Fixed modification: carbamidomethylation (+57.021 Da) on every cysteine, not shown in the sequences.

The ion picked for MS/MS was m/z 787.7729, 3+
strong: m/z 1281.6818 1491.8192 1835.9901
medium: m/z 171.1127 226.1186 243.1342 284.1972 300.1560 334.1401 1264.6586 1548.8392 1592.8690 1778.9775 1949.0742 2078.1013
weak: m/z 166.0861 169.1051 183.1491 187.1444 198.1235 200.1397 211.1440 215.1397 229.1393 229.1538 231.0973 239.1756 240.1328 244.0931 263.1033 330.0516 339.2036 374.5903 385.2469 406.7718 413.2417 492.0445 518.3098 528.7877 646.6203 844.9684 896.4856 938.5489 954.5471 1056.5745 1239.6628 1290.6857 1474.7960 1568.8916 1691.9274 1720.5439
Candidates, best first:
#1 GLIEIGSVTPIPQPGNNRPRVF [firm]
Chemical formula: C106H173N31O30
Theoretical neutral mass: 2360.2965 Da
Explained intensity: 73%
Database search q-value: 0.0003
Source protein: Dihydroorotate dehydrogenase (quinone), mitochondrial (dhod-1, O01815)
Residues: 126-147
Neutral mass: 2360.297 Da
Residues the ladder does not order: G1-L2, P10-I11, P12-Q13, P14-R18, P19-V21
Peaks accounted for: 1835.99 is y17 | 1281.68 is y11 | 1491.82 is y13 | 2078.10 is y19 | 1264.66 is y11-NH3 | 1592.87 is y14 | 1949.07 is y18 | 226.12 is PQ internal | 243.13 is IE internal | 1778.98 is y16 | 284.20 is b3 | 300.16 is EIG internal | 171.11 is b2 | 1691.93 is y15 | 413.24 is b4 | 166.09 is y1 | 518.31 is y4 | 1474.80 is y13-NH3 | 183.15 is PI-CO internal | 528.79 is y9^2 | 385.25 is a4 | 1056.57 is y9 | 339.20 is IPQ internal | 198.12 is PQ-CO internal | 211.14 is PI internal | 215.14 is IE-CO internal

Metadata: In terms of species, the sample is from Caenorhabditis elegans. The protease used was chymotrypsin.